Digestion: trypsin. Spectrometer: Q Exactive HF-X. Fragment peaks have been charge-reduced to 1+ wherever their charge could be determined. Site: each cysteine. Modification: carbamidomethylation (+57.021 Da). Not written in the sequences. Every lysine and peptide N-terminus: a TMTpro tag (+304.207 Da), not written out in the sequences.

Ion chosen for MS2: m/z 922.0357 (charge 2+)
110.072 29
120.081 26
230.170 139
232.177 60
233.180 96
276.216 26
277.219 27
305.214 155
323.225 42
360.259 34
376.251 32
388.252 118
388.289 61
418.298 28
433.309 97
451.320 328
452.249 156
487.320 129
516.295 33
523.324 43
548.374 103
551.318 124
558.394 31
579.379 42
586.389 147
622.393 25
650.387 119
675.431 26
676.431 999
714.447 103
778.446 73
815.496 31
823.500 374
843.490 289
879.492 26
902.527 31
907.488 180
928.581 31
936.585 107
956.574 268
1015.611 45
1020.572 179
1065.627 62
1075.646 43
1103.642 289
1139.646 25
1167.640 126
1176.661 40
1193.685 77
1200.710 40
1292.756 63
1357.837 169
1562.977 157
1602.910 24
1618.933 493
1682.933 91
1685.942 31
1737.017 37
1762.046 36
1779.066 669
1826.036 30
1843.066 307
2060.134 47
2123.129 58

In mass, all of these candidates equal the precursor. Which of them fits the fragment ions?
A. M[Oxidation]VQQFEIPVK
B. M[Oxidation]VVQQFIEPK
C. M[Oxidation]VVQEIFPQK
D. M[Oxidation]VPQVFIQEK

Option C, M[Oxidation]VVQEIFPQK. The b and y ion matches total 4 for A, 9 for B, 15 for C and 4 for D.

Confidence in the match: 0.99
Assigned peaks: 451.32 -> y1+ +K; 579.38 -> y2+ +Q; 676.43 -> y3+ +P; 823.50 -> y4+ +F; 936.59 -> y5+ +I; 1065.63 -> y6+ +E; 1193.69 -> y7+ +Q; 1292.76 -> y8+ +V; 452.25 -> b1+ +M[Oxidation]; 551.32 -> b2+ +V; 650.39 -> b3+ +V; 778.45 -> b4+ +Q; 907.49 -> b5+ +E; 1020.57 -> b6+ +I; 1167.64 -> b7+ +F; 433.31 -> y1-H2O+; 1176.66 -> y7-NH3+; 487.32 -> b2-CH4SO+; 586.39 -> b3-CH4SO+; 714.45 -> b4-CH4SO+; 843.49 -> b5-CH4SO+; 956.57 -> b6-CH4SO+; 1103.64 -> b7-CH4SO+; 523.32 -> a2+; 622.39 -> a3+; 879.49 -> a5+; 1139.65 -> a7+; 1843.07 -> parent+; 120.08 -> F immonium; 305.21 -> intact tag